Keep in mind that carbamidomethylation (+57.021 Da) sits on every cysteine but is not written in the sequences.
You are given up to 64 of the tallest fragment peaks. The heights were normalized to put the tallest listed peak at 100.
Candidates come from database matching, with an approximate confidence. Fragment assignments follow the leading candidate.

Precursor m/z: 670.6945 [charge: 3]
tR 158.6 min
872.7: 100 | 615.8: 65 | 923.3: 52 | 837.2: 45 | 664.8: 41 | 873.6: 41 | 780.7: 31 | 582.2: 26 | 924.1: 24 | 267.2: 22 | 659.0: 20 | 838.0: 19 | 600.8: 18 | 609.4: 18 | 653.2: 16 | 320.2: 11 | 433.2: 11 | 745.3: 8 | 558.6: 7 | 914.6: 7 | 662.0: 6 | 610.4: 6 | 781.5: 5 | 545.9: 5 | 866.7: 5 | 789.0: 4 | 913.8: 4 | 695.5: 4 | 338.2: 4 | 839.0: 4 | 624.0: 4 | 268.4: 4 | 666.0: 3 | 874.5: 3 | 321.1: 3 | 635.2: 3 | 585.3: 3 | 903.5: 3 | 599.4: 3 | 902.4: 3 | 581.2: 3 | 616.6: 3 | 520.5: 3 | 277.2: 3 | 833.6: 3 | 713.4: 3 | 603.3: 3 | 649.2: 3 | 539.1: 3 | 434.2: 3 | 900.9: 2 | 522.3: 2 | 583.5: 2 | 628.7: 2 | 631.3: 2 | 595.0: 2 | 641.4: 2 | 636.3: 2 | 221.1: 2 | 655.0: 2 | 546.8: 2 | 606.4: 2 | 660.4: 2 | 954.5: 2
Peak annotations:
- y2, 267.2
- y3-18, 320.2
- y3, 338.2
- y4-18, 433.2
- y4-18 isotope, 434.2
- y5, 522.3
- b10^2+, 545.9
- b6-17 or b17^3+, 582.2
- b6, 599.4
- y6-18, 603.3
- b18^3+, 615.8
- precursor-18^3+, 664.8
- b13^2+, 695.5
- b14^2+, 745.3
- b15^2+, 780.7
- b16^2+, 837.2
- b17^2+, 872.7
- b18^2+, 923.3
Sequence: APLN(deam)DSRVVHAVEVALATF 80%; something else 20%
Precursor neutral mass: 2009.062 Da

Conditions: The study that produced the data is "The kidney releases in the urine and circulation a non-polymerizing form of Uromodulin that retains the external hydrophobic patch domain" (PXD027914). The specimen is from Homo sapiens. Experimental condition: method: Orbitrap Fusion Lumos, chymotrypsin digest, CID. Cleaved with chymotrypsin. Fragmentation mode: CID. Fragments were measured at unit resolution, so match them within 0.5 m/z.